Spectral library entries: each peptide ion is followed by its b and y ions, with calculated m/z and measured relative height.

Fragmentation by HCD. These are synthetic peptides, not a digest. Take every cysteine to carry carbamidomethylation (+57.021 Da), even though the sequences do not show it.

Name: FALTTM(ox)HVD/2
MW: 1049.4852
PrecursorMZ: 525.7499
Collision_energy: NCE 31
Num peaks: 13
219.113 100 b2
233.113 3 y2
332.197 12 b3
360.155 3 y6 2+
370.172 25 y3
409.697 2 b7 2+
416.697 13 y7 2+
433.245 4 b4
517.208 11 y4
618.255 32 y5
719.303 64 y6
832.387 60 y7
903.424 21 y8

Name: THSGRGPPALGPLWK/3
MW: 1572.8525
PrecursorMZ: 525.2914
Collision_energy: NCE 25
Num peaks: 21
147.113 7 y1
239.114 33 b2
326.146 2 b3
333.192 6 y2
347.175 3 b7 2+
431.220 4 b9 2+
487.762 4 b10 2+
516.273 8 b11 2+
543.329 1 y4
564.799 4 b12 2+
600.350 5 y5
621.341 19 b13 2+
624.864 10 y12 2+
668.380 100 y13 2+
713.434 3 y6
714.381 5 b14 2+
736.910 1 y14 2+
861.433 1 b9
881.524 3 y8
974.517 2 b10
1031.538 2 b11

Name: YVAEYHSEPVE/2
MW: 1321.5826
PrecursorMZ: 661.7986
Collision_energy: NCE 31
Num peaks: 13
148.060 51 y1
247.129 12 y2
263.139 100 b2
334.176 9 b3
344.182 43 y3
538.738 16 b9 2+
697.315 12 y6
763.341 11 b6
850.373 9 b7
860.378 21 y7
979.416 43 b8
1060.458 99 y9
1175.537 13 b10

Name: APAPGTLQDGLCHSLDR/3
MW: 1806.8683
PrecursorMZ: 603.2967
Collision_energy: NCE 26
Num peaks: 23
169.097 23 b2
175.119 3 y1
240.134 17 b3
314.164 2 y5 2+
394.179 2 y6 2+
479.232 8 y8 2+
490.262 3 y4
536.746 1 y9 2+
600.775 2 y10 2+
627.321 3 y5
657.317 4 y11 2+
707.841 4 y12 2+
736.352 10 y13 2+
784.878 100 y14 2+
787.352 3 y6
817.386 2 b16 2+
820.396 37 y15 2+
851.426 2 b9
868.923 3 y16 2+
908.447 1 b10
957.457 4 y8
1072.484 2 y9
1200.543 2 y10

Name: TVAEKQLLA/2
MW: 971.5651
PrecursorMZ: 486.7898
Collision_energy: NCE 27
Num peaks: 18
201.123 81 b2
203.139 17 y2
272.160 7 b3
329.182 6 b6 2+
385.724 9 b7 2+
386.732 2 y7 2+
401.203 4 b4
436.266 1 y8 2+
442.266 5 b8 2+
444.282 4 y4
529.298 3 b5
572.377 10 y5
657.357 12 b6
701.419 10 y6
770.441 45 b7
772.456 100 y7
871.525 2 y8
883.525 3 b8

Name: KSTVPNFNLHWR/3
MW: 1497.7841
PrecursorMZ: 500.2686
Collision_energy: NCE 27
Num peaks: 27
175.119 5 y1
216.134 3 b2
249.632 6 y3 2+
306.174 4 y4 2+
361.198 14 y2
363.196 3 y5 2+
387.711 1 b7 2+
416.250 10 b4
436.730 6 y6 2+
444.732 1 b8 2+
493.751 3 y7 2+
498.257 27 y3
513.303 2 b5
542.278 100 y8 2+
569.804 2 b10 2+
591.812 10 y9 2+
611.341 14 y4
627.346 13 b6
642.336 5 y10 2+
685.852 22 y11 2+
725.384 15 y5
774.414 4 b7
872.453 7 y6
888.457 4 b8
986.495 3 y7
1001.541 2 b9
1083.548 20 y8

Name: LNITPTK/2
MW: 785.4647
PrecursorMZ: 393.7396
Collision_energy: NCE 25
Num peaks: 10
147.113 9 y1
228.134 64 b2
248.160 8 y2
337.198 1 y6 2+
341.218 4 b3
345.213 100 y3
442.266 2 b4
446.261 55 y4
559.345 80 y5
673.388 93 y6

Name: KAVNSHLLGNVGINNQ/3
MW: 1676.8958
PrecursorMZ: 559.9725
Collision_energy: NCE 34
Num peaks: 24
147.076 50 y1
200.139 3 b2
261.119 21 y2
299.208 3 b3
319.174 14 b6 2+
375.162 6 y3
375.716 15 b7 2+
413.251 3 b4
432.259 11 b8 2+
460.769 17 b9 2+
500.283 5 b5
517.791 98 b10 2+
567.325 30 b11 2+
595.836 100 b12 2+
637.342 20 b6
652.378 9 b13 2+
709.399 5 b14 2+
750.426 14 b7
766.421 3 b15 2+
863.510 10 b8
920.531 5 b9
1034.574 10 b10
1133.643 4 b11
1190.664 10 b12

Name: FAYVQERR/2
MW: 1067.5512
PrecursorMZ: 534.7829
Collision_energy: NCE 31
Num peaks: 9
175.119 89 y1
219.113 100 b2
331.220 68 y2
382.176 53 b3
425.730 94 y6 2+
461.249 66 y7 2+
588.321 36 y4
850.453 34 y6
894.447 33 b7

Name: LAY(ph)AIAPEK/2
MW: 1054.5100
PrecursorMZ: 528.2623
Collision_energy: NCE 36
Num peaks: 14
147.113 15 y1
185.128 17 b2
276.155 8 y2
373.208 100 y3
428.158 31 b3
444.245 42 y4
471.720 5 y8 2+
499.195 37 b4
557.329 7 y5
612.279 5 b5
628.366 14 y6
683.316 3 b6
871.396 16 y7
942.433 14 y8

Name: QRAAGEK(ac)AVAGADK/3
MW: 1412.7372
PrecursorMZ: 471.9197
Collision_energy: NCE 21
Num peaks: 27
147.113 1 y1
262.140 5 y2
280.656 16 y6 2+
285.167 3 b2
307.156 5 b6 2+
316.174 5 y7 2+
333.177 2 y3
390.198 35 y4
392.209 93 b7 2+
401.227 27 y8 2+
427.241 7 b4
427.728 73 b8 2+
461.235 76 y5
465.748 2 y9 2+
477.262 27 b9 2+
484.263 7 b5
494.259 2 y10 2+
512.780 11 b10 2+
541.291 1 b11 2+
560.304 76 y6
613.305 24 b6
631.341 100 y7
634.323 1 b13 2+
783.411 10 b7
801.446 7 y8
854.448 26 b8
953.516 1 b9

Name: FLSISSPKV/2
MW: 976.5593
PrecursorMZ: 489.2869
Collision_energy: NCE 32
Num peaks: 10
118.086 6 y1
246.181 6 y2
261.160 21 b2
343.234 48 y3
348.192 6 b3
430.266 11 y4
517.298 22 y5
630.382 10 y6
717.414 100 y7
830.498 13 y8

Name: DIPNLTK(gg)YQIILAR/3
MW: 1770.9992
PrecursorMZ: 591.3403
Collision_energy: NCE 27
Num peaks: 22
175.119 2 y1
229.118 11 b2
236.666 1 y4 2+
246.156 5 y2
293.208 1 y5 2+
357.237 1 y6 2+
359.240 16 y3
438.769 2 y7 2+
472.324 36 y4
553.298 1 b5
559.838 2 y8 2+
585.408 29 y5
610.362 6 y9 2+
666.904 5 y10 2+
713.467 10 y6
723.925 4 y11 2+
763.932 9 b12 2+
772.451 100 y12 2+
876.530 7 y7
1118.668 2 y8
1219.716 3 y9
1332.800 1 y10